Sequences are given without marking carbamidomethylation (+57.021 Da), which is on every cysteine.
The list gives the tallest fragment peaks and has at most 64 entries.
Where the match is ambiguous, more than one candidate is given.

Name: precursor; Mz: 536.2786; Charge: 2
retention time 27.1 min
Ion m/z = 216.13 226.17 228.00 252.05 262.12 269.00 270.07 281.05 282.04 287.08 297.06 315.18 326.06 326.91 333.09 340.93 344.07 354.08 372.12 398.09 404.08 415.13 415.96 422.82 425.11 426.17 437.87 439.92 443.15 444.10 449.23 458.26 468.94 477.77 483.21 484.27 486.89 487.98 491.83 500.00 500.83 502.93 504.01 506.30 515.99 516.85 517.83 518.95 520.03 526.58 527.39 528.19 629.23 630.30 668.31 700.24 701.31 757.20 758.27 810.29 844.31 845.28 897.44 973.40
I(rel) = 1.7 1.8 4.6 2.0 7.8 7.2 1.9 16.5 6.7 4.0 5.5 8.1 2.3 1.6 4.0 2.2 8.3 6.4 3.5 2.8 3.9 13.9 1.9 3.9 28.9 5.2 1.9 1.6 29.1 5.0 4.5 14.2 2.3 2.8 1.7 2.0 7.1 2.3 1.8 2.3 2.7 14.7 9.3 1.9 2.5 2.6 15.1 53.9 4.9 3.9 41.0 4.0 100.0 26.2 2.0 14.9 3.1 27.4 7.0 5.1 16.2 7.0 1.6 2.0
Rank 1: VGASGAPQAASR (99%)
Modified residues: none
Molecular formula: C43H74N16O16
Calculated mass: 1070.5469 Da
Mass error: -3.9 ppm
Share of listed intensity explained: 65%
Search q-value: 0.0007
Identified fragments:
228.00 b3
262.12 y2
287.08 a4
297.06 b4-H2O
333.09 y3
344.07 a5
354.08 b5-H2O
372.12 b5
404.08 y4
415.13 a6
425.11 b6-H2O
426.17 b6-H2O isotope
443.15 b6
444.10 b6 isotope
458.26 y10 2+
527.39 precursor-H2O 2+
629.23 y6
630.30 y6 isotope
668.31 b8
700.24 y7
701.31 y7 isotope
757.20 y8
758.27 y8 isotope
810.29 b10
844.31 y9
845.28 y9 isotope

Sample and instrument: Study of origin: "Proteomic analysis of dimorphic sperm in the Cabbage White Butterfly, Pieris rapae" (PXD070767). The sample derives from Pieris rapae rapae. Conditions of this sample: health: wild-caught adult male. Proteolysis was carried out with trypsin. Acquired on Orbitrap Fusion Lumos with CID. Fragment masses are of low resolution, good to about 0.5 m/z.